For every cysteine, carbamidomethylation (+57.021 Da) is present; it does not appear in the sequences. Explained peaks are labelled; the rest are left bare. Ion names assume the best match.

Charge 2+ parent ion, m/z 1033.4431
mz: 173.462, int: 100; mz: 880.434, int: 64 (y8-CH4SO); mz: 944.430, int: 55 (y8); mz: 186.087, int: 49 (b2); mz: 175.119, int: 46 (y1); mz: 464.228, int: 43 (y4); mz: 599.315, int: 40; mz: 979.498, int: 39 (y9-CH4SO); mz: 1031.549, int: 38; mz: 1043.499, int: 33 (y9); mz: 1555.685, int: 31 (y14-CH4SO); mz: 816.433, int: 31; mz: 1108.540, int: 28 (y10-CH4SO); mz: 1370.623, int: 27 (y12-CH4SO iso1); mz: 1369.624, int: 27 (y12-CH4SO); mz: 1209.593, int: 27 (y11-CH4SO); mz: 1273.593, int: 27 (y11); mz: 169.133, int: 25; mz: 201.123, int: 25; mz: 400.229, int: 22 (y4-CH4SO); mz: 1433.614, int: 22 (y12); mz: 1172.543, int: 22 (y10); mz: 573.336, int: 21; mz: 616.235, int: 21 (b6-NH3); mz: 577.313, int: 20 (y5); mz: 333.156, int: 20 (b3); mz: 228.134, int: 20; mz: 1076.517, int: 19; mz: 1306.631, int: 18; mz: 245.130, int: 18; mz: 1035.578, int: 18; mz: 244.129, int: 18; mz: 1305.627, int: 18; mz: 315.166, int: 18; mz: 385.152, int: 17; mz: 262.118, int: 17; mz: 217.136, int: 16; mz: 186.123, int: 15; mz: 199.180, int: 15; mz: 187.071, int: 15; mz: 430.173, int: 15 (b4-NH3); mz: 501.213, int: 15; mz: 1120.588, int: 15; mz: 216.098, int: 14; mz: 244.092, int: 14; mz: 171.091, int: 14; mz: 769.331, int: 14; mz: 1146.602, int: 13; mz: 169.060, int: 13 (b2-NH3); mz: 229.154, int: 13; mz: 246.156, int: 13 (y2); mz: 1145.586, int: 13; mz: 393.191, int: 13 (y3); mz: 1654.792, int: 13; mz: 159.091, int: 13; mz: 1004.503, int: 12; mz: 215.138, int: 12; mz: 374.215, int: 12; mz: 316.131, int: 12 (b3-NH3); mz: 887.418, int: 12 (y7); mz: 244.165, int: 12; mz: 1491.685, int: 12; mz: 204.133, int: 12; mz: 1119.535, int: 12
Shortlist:
  ANFNGECTEVGM(ox)YLAM(ox)AR	99%
Modifications: oxidation on M12 and oxidation on M16 | Elemental formula: C85H132N24O30S3 | Precursor error: +0.6 ppm | Matched intensity: 48% | Bonds covered: 13 of 17 | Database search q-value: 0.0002 | Observed mass: 2064.872 Da | Residues whose order the peaks leave open: A1-N2, N4-E6, M12-Y13

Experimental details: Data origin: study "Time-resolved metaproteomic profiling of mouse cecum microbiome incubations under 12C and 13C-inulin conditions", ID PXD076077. Proteins were proteolysed with trypsin. Mass spectrometer Orbitrap Fusion, fragmentation HCD.